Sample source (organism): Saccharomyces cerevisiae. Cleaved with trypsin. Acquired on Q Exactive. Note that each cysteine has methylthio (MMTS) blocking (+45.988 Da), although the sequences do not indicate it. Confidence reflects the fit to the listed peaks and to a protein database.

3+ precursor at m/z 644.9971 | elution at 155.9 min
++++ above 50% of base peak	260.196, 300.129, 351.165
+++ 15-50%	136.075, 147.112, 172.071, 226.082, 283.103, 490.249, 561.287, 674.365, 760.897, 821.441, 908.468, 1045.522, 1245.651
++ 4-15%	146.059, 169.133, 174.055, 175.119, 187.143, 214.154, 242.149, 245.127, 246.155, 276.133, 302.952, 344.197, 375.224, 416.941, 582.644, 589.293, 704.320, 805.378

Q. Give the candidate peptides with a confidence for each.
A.
  GNQIFQSLHSFLAN[Deamidated]DLK - firm

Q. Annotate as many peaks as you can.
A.
* 260.196 = y2
* 300.129 = b3
* 172.071 = b2
* 908.468 = y8
* 147.112 = y1
* 1045.522 = y9
* 490.249 = y4
* 674.365 = y6
* 561.287 = y5
* 1245.651 = y11
* 821.441 = y7
* 283.103 = b3-NH3
* 760.897 = y13^2
* 276.133 = internal-FQ
* 214.154 = internal-QI-CO
* 242.149 = internal-QI
* 375.224 = y3

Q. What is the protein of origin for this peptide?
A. UPF0674 endoplasmic reticulum membrane protein YNR021W (YNR021W, P53723), residues 73 to 89.